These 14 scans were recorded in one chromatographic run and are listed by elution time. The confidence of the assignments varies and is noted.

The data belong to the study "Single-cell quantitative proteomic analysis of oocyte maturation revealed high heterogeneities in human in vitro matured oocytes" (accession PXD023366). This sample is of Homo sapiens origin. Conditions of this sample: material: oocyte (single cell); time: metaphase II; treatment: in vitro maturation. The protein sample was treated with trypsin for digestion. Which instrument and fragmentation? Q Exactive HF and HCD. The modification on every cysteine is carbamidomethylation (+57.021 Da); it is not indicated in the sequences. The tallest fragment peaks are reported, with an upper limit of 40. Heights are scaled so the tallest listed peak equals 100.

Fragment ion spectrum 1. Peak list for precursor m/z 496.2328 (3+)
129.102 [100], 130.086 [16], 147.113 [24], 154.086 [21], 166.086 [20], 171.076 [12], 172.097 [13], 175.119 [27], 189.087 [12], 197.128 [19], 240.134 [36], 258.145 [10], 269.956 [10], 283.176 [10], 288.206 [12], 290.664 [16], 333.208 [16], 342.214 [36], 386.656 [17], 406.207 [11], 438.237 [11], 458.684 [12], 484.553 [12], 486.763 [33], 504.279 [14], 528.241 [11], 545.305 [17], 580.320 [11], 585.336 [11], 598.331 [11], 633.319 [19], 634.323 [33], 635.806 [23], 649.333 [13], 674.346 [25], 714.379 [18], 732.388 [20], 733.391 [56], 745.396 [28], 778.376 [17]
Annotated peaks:
- 175.119: y(1) +R
- 545.305: y(4) +ELQ
- 674.346: y(5) +E
- 406.207: y(6)²⁺ +H
- 528.241: y(8)²⁺ +DE
- 635.806: y(10)²⁺ +SK
- 189.087: a(2)
Match: N(+0.98)TSKDEHEELQR (90%); alternatively NTSKDEHEELQR selected as M+1 (5%)
Either deamidation, or the instrument picked a heavier isotope.
Elemental formula: C59H95N19O26
Precursor mass error: +4.7 ppm
Intensity explained: 15%
Backbone bonds with an ion: 6 of 11
Measured neutral mass: 1485.677 Da

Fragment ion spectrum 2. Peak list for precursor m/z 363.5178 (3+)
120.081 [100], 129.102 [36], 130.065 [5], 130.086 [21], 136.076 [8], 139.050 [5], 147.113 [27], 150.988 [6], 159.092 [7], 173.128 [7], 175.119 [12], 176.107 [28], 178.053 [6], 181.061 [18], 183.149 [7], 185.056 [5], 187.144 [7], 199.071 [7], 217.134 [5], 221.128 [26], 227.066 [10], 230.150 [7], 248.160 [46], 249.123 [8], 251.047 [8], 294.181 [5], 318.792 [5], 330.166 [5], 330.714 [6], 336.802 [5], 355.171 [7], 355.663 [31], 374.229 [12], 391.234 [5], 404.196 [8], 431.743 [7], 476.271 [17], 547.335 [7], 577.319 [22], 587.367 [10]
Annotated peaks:
- 147.113: y(1) +K
- 294.181: y(2) +F
- 391.234: y(3) +P
- 547.335: y(4) +R
- 330.714: y(5)²⁺ +I
- 374.229: y(6)²⁺ +S
- 431.743: y(7)²⁺ +D
- 227.066: b(2) +ED(-18.01)
- 129.102: y(1)-H2O
- 130.086: y(1)-NH3
- 199.071: a(2)
- 120.081: imm F
Match: ED(-18.01)DSIRPFK (50%); alternatively E(-18.01)DDSIRPFK (35%)
The site of the modification is ambiguous.
Measured neutral mass: 1087.532 Da

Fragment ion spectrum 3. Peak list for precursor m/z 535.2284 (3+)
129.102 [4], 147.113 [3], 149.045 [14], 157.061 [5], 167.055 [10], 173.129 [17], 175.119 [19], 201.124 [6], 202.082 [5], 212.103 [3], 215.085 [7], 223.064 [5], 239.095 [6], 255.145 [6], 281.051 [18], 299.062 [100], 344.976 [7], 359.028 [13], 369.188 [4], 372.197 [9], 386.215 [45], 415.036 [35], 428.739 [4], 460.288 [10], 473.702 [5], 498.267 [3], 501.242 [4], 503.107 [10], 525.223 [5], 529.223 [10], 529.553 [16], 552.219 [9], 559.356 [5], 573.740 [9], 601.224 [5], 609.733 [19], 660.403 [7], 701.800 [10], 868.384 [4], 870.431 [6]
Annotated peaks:
- 175.119: y(1) +R
- 386.215: y(3) +PN
- 501.242: y(4) +D
- 701.800: y(12)²⁺
- 202.082: b(2) +SN
- 369.188: y(3)-NH3
- 529.223: parent-H2O³⁺
- 529.553: parent-NH3³⁺
Match: SNSQVASVYEDPNR and a calcium ion in place of two protons (+37.947 Da), position not fixed by the fragments (40%)
Measured neutral mass: 1602.663 Da

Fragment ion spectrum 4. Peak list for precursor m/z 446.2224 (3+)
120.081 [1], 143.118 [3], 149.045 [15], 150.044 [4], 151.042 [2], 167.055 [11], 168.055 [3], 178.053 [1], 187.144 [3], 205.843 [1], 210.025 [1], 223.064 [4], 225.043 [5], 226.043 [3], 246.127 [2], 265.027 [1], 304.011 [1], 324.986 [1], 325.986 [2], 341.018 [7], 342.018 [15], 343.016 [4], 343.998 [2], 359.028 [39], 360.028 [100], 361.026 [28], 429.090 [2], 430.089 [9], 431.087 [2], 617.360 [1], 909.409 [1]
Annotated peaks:
- 909.409: y(7)
- 143.118: a(2)
- 120.081: imm F
Match: AVASVTFDDFHK (55%)
Measured neutral mass: 1335.645 Da

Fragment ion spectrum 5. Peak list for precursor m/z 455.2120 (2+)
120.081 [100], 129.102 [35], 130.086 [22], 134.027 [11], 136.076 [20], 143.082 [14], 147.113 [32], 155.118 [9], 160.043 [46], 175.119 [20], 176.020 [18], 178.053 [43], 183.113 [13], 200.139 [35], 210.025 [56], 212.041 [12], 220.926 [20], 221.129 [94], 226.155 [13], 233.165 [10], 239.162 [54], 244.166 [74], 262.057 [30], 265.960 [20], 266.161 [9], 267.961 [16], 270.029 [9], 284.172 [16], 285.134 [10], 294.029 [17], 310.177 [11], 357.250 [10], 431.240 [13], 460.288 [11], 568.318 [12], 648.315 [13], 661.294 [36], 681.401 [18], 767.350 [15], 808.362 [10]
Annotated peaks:
- 147.113: y(1) +K
- 284.172: y(2) +H
- 431.240: y(3) +F
- 661.294: y(5) +DD
- 808.362: y(6) +F
- 129.102: y(1)-H2O
- 130.086: y(1)-NH3
- 266.161: y(2)-H2O
- 221.129: a(2)
- 120.081: imm F
Match: TFDDFHK (99%)
Elemental formula: C42H56N10O13
Precursor mass error: +7.3 ppm
Intensity explained: 36%
Backbone bonds with an ion: 5 of 6
Measured neutral mass: 908.409 Da

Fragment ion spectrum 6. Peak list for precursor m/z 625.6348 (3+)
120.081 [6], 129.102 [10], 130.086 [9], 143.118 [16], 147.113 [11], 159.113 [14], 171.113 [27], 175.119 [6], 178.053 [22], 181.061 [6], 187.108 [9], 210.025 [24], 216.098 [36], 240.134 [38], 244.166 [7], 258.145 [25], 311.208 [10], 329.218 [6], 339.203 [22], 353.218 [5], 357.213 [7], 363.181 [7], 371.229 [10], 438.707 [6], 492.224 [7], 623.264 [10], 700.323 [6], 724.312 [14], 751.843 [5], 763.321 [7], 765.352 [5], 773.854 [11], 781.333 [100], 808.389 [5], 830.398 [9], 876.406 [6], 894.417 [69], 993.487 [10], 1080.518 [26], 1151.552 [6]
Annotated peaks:
- 147.113: y(1) +K
- 700.323: y(13)²⁺
- 773.854: y(14)²⁺ +F
- 830.398: y(15)²⁺ +I
- 894.417: y(16)²⁺ +Q
- 216.098: b(2) +SQ
- 129.102: y(1)-H2O
- 130.086: y(1)-NH3
- 765.352: y(14)-NH3²⁺
- 120.081: imm F
Match: SQIFSTASDNQPTVTIK, carrying a potassium ion in place of a proton (+37.956 Da) at an undetermined site (40%)
Measured neutral mass: 1873.883 Da

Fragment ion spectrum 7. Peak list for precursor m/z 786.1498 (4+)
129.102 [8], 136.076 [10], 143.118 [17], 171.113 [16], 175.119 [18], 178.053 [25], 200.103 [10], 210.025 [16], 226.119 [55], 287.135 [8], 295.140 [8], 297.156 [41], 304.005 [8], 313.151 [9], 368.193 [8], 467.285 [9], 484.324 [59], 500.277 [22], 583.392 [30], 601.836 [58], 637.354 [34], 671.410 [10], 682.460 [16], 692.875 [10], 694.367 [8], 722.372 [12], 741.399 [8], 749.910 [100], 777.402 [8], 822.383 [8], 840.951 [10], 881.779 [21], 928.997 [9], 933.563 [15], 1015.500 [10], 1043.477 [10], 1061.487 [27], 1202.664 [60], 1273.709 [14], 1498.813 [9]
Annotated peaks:
- 175.119: y(1) +R
- 484.324: y(4) +PVL
- 583.392: y(5) +V
- 682.460: y(6) +V
- 933.563: y(8) +NH
- 467.285: y(8)²⁺
- 1202.664: y(11) +PGD
- 601.836: y(11)²⁺
- 1273.709: y(12) +A
- 637.354: y(12)²⁺
- 1498.813: y(14) +PQ
- 749.910: y(14)²⁺
- 500.277: y(14)³⁺
- 694.367: y(20)³⁺
- 881.779: y(26)³⁺
- 171.113: b(2) +VA
- 1061.487: b(12)
- 692.875: y(13)-NH3²⁺
- 741.399: y(14)-NH3²⁺
- 840.951: y(16)-NH3²⁺
- 297.156: b(4)-H2O
- 1043.477: b(12)-H2O
- 143.118: a(2)
- 200.103: AQ internal
- 226.119: PQ internal
- 287.135: QSA internal
- 295.140: SPQ-H2O internal
- 313.151: SPQ internal
- 368.193: AQAP internal
Match: VASGPSPGEGISPQSAQAPQAPGDNHVVPVLR and a sodium ion in place of a proton (+21.982 Da), position not fixed by the fragments (40%)
Measured neutral mass: 3140.570 Da

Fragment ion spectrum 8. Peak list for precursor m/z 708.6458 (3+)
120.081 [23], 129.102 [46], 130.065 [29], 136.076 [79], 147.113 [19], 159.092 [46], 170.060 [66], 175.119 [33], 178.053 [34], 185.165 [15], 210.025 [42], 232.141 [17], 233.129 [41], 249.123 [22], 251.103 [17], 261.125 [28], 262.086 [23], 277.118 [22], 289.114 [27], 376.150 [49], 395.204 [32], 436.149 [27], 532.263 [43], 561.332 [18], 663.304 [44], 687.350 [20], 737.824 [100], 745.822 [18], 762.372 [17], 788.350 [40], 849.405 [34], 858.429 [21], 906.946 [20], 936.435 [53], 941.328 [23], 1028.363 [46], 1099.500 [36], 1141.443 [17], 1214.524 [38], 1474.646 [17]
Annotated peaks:
- 175.119: y(1) +R
- 232.141: y(2) +G
- 395.204: y(3) +Y
- 532.263: y(4) +H
- 663.304: y(5) +M
- 762.372: y(6) +V
- 849.405: y(7) +S
- 936.435: y(8) +S
- 1099.500: y(9) +Y
- 1214.524: y(10) +D
- 1474.646: y(12) +PY
- 737.824: y(12)²⁺
- 788.350: y(13)²⁺ +T
- 289.114: b(3) +SSN
- 436.149: b(4) +M(+15.99)
- 251.103: YS internal
- 261.125: M(+15.99)L internal
- 262.086: NM(+15.99) internal
- 376.150: PYD internal
- 136.076: imm Y
Match: SSNM(+15.99)LTPYDYSSVMHYGR (99%)
Elemental formula: C91H134N24O31S2
Precursor mass error: +3.2 ppm
Intensity explained: 56%
Backbone bonds with an ion: 14 of 17
Measured neutral mass: 2122.916 Da

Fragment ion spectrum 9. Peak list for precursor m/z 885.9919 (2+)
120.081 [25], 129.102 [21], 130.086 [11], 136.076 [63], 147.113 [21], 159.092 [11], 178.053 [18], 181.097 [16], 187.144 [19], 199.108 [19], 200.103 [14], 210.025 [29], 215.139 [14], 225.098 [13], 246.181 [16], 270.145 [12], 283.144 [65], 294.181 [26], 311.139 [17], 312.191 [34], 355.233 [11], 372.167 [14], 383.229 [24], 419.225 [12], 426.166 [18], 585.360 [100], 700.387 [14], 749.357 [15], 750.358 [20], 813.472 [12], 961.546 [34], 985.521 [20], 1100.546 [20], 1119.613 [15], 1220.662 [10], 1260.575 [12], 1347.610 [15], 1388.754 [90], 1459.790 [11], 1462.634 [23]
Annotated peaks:
- 961.546: y(9)
- 1119.613: y(11) +GT
- 1220.662: y(12) +T
- 1388.754: y(14) +PA
- 1459.790: y(15) +A
- 199.108: b(2) +PT
- 312.191: b(3) +L
- 383.229: b(4) +A
- 181.097: b(2)-H2O
- 294.181: b(3)-H2O
- 355.233: a(4)
- 270.145: PAT internal
- 136.076: imm Y
Match: PTLAPATGTPVVGGLTYR (90%)
Elemental formula: C80H131N21O24
Precursor mass error: +0.9 ppm
Intensity explained: 38%
Backbone bonds with an ion: 6 of 17
Measured neutral mass: 1769.969 Da

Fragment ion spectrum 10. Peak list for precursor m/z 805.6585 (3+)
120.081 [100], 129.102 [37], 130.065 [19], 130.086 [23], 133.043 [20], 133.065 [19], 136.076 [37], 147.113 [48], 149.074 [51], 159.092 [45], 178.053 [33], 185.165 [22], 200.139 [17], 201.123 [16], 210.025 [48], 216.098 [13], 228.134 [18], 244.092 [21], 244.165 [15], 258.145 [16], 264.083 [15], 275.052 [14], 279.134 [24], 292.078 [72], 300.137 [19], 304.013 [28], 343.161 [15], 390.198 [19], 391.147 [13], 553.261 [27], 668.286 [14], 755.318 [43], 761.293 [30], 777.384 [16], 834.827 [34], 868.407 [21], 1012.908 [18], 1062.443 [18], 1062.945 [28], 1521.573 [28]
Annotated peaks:
- 147.113: y(1) +K
- 390.198: y(3) +NE
- 553.261: y(4) +Y
- 668.286: y(5) +D
- 755.318: y(6) +S
- 868.407: y(7) +I
- 1521.573: y(13)
- 761.293: y(13)²⁺
- 834.827: y(14)²⁺ +F
- 1012.908: y(17)²⁺ +ENI
- 1062.443: y(18)²⁺ +V
- 292.078: b(2) +MC
- 391.147: b(3) +V
- 129.102: y(1)-H2O
- 130.086: y(1)-NH3
- 258.145: y(2)-H2O
- 264.083: a(2)
- 200.139: NI-CO internal
- 201.123: IS internal
- 216.098: EN-CO internal
- 228.134: NI internal
- 244.092: EN internal
- 343.161: VEN internal
- 120.081: imm F
- 133.043: imm C(cam)
- 136.076: imm Y
- 1062.945: y(18)²⁺+i
Match: MCVENIFPDDSGCISDYNEK with a sodium ion in place of a proton (+21.982 Da) (unlocalised) (90%)
Measured neutral mass: 2413.954 Da

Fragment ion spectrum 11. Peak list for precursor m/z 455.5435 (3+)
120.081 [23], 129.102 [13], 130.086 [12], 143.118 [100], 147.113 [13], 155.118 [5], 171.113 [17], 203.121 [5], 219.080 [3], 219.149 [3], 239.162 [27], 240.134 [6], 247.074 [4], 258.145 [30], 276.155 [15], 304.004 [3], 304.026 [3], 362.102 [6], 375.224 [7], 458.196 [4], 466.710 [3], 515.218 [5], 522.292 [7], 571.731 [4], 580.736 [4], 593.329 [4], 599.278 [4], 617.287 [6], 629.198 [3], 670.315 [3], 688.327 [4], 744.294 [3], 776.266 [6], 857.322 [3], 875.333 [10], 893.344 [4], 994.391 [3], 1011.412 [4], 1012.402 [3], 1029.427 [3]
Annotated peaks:
- 147.113: y(1) +K
- 276.155: y(2) +E
- 375.224: y(3) +V
- 522.292: y(4) +F
- 593.329: y(5) +A
- 171.113: b(2) +AV
- 129.102: y(1)-H2O
- 130.086: y(1)-NH3
- 258.145: y(2)-H2O
- 143.118: a(2)
- 120.081: imm F
Match: AVMDDFAAFVEK, carrying a sodium ion in place of a proton (+21.982 Da) at an undetermined site (90%)
Measured neutral mass: 1363.609 Da

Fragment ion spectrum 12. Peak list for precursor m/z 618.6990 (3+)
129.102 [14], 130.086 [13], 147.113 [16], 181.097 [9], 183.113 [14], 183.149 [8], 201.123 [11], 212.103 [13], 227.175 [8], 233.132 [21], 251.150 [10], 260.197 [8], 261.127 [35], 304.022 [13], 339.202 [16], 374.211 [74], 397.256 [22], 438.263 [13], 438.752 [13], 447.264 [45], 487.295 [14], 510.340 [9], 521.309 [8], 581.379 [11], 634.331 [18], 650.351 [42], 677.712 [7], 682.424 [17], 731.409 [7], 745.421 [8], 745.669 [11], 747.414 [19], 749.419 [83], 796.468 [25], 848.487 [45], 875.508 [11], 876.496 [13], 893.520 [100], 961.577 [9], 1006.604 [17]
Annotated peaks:
- 147.113: y(1) +K
- 260.197: y(2) +L
- 397.256: y(3) +H
- 510.340: y(4) +L
- 581.379: y(5) +A
- 682.424: y(6) +T
- 796.468: y(7) +N
- 893.520: y(8) +P
- 447.264: y(8)²⁺
- 1006.604: y(9) +L
- 650.351: b(6)
- 749.419: b(7) +V
- 848.487: b(8) +V
- 961.577: b(9) +L
- 129.102: y(1)-H2O
- 130.086: y(1)-NH3
- 875.508: y(8)-H2O
- 876.496: y(8)-NH3
- 438.263: y(8)-H2O²⁺
- 438.752: y(8)-NH3²⁺
- 731.409: b(7)-H2O
- 183.113: a(2)
- 212.103: PN internal
- 251.150: LH internal
- 339.202: PLQ internal
- 634.331: PNTALH internal
Match: D(-18.01)ITPLQVVLPNTALHLK (45%); alternatively DIT(-18.01)PLQVVLPNTALHLK (40%)
The site of the modification is ambiguous.
Measured neutral mass: 1853.075 Da

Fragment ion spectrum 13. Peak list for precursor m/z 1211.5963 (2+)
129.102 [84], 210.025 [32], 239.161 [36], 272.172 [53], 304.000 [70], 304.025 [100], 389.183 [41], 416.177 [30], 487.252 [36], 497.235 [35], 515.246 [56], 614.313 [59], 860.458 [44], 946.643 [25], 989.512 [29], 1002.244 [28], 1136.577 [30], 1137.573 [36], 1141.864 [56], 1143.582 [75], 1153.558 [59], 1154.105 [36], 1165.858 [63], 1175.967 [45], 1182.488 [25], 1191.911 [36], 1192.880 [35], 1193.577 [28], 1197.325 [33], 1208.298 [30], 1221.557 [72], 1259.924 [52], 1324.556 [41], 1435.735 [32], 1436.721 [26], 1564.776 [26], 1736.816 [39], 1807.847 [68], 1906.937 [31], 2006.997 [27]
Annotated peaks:
- 272.172: y(2) +PR
- 860.458: y(8)
- 989.512: y(9) +E
- 1136.577: y(10) +F
- 1435.735: y(12) +WL
- 1564.776: y(13) +E
- 1736.816: y(15) +GD
- 1807.847: y(16) +A
- 1906.937: y(17) +V
- 1153.558: y(21)²⁺
- 416.177: b(4)
- 515.246: b(5) +V
- 614.313: b(6) +V
- 497.235: b(5)-H2O
- 487.252: a(5)
- 1137.573: y(10)+i
Match: DGDKVVAGDEWLFEGPGTYIPR selected as M+1 (99%)
Elemental formula: C110H161N27O35
Intensity explained: 38%
Backbone bonds with an ion: 11 of 21
Measured neutral mass: 2421.178 Da (M+1 peak)

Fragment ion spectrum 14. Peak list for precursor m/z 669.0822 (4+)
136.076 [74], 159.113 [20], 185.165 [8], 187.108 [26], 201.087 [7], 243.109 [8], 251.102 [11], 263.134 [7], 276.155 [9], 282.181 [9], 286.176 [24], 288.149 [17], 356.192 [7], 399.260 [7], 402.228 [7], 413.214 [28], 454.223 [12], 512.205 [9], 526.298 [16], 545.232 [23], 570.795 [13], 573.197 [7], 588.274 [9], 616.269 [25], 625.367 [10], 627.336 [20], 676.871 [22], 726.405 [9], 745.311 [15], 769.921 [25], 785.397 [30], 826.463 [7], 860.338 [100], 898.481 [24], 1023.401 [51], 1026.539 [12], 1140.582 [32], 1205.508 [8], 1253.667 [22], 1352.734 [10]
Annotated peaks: no assignments
Match: no reliable match
Measured neutral mass: 2672.300 Da